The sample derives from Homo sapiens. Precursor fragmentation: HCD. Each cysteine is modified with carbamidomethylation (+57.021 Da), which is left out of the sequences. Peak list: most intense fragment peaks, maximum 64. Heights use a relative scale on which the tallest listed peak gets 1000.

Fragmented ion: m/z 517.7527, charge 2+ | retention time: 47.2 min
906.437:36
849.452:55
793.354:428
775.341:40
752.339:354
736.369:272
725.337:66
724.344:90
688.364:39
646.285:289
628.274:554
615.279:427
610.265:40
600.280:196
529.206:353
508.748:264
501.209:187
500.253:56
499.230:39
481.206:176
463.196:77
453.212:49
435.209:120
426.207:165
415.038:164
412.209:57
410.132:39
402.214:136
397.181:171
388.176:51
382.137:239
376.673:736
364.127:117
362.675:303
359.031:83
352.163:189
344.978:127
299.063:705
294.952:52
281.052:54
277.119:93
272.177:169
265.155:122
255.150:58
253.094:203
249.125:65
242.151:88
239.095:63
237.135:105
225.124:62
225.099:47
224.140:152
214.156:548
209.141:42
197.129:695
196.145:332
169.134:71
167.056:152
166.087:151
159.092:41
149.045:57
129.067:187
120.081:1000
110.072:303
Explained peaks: 110.072 is imm(H), 120.081 is imm(F), 166.087 is y1, 209.141 is internal HV-CO, 214.156 is a2, 224.140 is b2-H2O, 225.099 is internal DH-CO, 225.124 is b2-NH3, 237.135 is internal HV, 242.151 is b2, 249.125 is internal FE-CO, 253.094 is internal DH, 265.155 is y2, 277.119 is internal FE, 352.163 is internal DHV, 364.127 is internal EDH-H2O, 376.673 is b6-H2O 2+, 382.137 is internal EDH, 388.176 is y6-H2O 2+, 397.181 is y6 2+, 402.214 is y3, 426.207 is b7-H2O 2+, 435.209 is b7 2+, 481.206 is internal EDHV, 499.230 is y4-H2O, 500.253 is b4-H2O, 508.748 is prec-H2O 2+, 529.206 is internal FEDH, 615.279 is b5-H2O, 628.274 is y5-H2O, 646.285 is y5, 752.339 is b6-H2O, 775.341 is y6-H2O, 793.354 is y6, 906.437 is y7
Peptide: QIFEDHVF [99%]
Mods: none
Formula: C49H67N11O14
Error: +3.8 ppm
Explained intensity: 64%
From protein: Calcium-binding and coiled-coil domain-containing protein 2 (CALCOCO2, Q13137)
Species: Homo sapiens
Measured neutral mass: 1033.491 Da
Order not fixed by the main ion series: E4-D5